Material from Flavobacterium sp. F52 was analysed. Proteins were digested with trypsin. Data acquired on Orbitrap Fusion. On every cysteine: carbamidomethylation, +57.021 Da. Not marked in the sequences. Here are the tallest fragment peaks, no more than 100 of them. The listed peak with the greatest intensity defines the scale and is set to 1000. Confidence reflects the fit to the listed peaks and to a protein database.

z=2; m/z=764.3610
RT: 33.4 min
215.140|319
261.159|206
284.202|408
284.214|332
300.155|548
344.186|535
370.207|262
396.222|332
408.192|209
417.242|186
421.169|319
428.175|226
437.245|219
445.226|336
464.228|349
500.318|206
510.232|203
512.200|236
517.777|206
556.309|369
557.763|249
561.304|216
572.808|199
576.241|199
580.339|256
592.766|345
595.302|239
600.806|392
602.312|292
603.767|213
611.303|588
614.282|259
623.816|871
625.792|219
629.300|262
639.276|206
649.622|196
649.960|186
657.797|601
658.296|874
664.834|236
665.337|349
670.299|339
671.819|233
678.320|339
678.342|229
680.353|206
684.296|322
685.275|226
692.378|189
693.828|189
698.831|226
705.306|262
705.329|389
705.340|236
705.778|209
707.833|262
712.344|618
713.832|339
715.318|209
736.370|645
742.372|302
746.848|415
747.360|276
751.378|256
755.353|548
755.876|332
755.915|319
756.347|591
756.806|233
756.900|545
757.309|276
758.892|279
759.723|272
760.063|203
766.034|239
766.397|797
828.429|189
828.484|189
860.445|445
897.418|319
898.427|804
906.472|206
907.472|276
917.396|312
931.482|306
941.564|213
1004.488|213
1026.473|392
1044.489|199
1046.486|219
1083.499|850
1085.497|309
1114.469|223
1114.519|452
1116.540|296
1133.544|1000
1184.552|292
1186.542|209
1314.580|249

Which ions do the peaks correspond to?
464.23 (y3 +WMK), 611.30 (y4 +F), 712.34 (y5 +T), 897.42 (y7 +GQ), 1026.47 (y8 +E), 1083.50 (y9 +G), 1184.55 (y10 +T), 592.77 (y10(2+)), 713.83 (y12(2+) +IE), 215.14 (b2 +TI), 344.19 (b3 +E), 445.23 (b4 +T), 705.33 (y12-NH3(2+)), 670.30 (b7-H2O), 1046.49 (b10-H2O), 755.35 (prec-H2O(2+))

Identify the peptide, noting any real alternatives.
TIETGEGQTFWMK, 99%

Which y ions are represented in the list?
y3, y4, y5, y7, y8, y9, y10 and y12.

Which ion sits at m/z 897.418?
m/z 897.418 corresponds to y7, i.e. the last 7 residues (GQTFWMK), charge 1+.

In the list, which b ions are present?
b2, b3 and b4.

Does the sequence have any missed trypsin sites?
Missed cleavages: none.